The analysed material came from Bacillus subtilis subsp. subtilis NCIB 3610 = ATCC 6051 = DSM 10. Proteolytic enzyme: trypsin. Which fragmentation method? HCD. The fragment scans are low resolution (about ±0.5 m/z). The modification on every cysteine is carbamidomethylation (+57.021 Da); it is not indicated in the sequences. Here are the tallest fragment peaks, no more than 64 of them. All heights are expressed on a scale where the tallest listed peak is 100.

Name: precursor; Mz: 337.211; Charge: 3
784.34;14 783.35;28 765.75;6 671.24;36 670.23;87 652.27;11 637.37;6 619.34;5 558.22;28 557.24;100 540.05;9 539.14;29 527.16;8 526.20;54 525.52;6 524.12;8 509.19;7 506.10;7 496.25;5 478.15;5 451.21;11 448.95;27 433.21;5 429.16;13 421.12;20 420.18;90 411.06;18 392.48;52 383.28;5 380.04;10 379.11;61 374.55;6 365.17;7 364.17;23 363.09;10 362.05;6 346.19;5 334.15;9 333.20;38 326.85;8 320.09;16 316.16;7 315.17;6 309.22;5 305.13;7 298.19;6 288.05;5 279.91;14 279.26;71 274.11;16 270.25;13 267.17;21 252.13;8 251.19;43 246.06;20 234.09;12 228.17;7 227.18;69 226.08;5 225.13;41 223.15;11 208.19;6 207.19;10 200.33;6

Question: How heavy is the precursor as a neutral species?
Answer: With 1.00728 as the proton mass, (m/z − 1.00728) × 3 = 1008.611 Da.

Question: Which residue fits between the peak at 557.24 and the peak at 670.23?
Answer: Spacing 112.99 -> leucine or isoleucine (L/I), residue mass 113.08.

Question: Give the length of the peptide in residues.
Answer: Length: 8 residues.

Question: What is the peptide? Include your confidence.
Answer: LLLLHSWK
Probability correct: 99%

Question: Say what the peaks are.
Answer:
b2 or b4^2+ 227.18
y4-18^2+ 270.25
y4^2+ 279.26
y2-18 315.17
y2-17 316.16
y2 333.20
y6^2+ 392.48
y3 420.18
y3 M+1 421.12
y7^2+ 448.95
y4 557.24
y4 M+1 558.22
y5-18 652.27
y5 670.23
y5 M+1 671.24
y6 783.35
y6 M+1 784.34

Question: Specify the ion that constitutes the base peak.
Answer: m/z 557.24: y4, the last 4 residues (HSWK), charge 1+.